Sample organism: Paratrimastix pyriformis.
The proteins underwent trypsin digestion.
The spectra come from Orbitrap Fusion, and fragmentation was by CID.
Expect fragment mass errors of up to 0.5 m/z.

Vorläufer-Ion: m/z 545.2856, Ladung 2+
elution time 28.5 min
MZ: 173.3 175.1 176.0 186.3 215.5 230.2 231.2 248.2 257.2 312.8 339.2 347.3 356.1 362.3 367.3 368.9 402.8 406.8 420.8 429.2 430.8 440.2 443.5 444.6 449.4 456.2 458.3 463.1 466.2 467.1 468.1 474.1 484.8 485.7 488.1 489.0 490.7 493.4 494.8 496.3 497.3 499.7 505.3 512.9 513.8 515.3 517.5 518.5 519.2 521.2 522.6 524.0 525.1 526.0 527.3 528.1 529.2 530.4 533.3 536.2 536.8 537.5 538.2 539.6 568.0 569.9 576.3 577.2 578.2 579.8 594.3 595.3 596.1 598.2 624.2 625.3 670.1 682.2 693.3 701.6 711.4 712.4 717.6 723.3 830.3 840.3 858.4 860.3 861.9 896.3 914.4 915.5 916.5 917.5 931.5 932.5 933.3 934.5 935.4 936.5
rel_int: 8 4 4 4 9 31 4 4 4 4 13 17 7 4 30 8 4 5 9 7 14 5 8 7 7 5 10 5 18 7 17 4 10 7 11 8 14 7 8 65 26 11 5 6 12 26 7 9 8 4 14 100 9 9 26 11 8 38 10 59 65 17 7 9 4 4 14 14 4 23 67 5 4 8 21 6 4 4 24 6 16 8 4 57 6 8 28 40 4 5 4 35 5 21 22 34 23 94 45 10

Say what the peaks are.
175.1 = y1 +R, 466.2 = y4 +SFG, 594.3 = y5 +Q, 723.3 = y6 +E, 367.3 = b1 +[+229.1629]-H, 496.3 = b2 +E, 624.2 = b3 +Q, 711.4 = b4 +S, 858.4 = b5 +F, 915.5 = b6 +G, 693.3 = b4-H2O, 840.3 = b5-H2O, 339.2 = a1, 536.2 = p-H2O^2, 467.1 = y4 13C, 497.3 = b2 13C, 595.3 = y5 13C, 625.3 = b3 13C, 712.4 = b4 13C, 916.5 = b6 13C

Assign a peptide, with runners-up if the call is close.
1. [+229.1629]-HEQSFGR: 0.98

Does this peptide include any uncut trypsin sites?
No site was missed.

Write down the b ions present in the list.
b1, b2, b3, b4, b5 and b6.